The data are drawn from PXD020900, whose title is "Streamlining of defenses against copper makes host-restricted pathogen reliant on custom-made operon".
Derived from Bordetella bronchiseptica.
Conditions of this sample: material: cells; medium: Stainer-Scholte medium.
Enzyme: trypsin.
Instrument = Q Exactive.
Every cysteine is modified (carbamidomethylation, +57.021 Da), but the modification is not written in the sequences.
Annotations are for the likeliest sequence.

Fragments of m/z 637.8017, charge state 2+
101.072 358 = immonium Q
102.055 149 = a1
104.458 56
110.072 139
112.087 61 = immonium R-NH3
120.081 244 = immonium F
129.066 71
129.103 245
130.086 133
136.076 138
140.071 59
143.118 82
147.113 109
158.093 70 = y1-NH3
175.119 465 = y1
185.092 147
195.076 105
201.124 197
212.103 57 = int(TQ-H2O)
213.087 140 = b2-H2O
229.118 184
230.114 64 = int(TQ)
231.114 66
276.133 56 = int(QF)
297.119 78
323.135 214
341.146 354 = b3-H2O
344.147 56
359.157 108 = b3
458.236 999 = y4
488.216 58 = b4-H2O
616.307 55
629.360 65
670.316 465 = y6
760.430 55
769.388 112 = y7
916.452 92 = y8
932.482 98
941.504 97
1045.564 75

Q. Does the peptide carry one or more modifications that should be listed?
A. No modifications to list.

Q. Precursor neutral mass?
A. A neutral mass of 1273.589 Da follows from (m/z − 1.00728) × 2.

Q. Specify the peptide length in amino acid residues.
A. 11 amino acid residues.

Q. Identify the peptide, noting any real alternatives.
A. ETQFVPDPADR
Confidence in the match: 0.99